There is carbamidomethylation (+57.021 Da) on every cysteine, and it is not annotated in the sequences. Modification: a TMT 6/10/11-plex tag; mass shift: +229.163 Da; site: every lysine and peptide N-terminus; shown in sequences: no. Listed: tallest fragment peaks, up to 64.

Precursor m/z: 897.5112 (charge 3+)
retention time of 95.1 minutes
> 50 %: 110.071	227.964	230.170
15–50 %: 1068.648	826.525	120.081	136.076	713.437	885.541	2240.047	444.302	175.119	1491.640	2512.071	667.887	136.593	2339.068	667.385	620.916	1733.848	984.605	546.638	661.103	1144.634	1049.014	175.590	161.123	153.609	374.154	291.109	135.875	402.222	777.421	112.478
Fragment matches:
175.119 → y1+
1144.634 → y10+
444.302 → b2+
713.437 → b5+
826.525 → b6+
1068.648 → b8+
667.385 → b10++
110.071 → Imm-H
230.170 → whole tag
667.887 → b10++ isotope
Matches:
1. TLPATLLEHQVNLLSLDLSNNR, 90%
Formula: C115[13C]4H201N32[15N]O37
Calculated mass: 2689.4966 Da
Precursor error: +5.6 ppm
Cleavages seen: 7 of 21
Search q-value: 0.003
Neutral mass: 2689.512 Da

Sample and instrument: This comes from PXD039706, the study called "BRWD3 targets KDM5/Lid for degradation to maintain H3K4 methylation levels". The sample comes from Drosophila melanogaster. Enzymatic digestion was performed using trypsin. Which instrument and fragmentation? Orbitrap Fusion and HCD.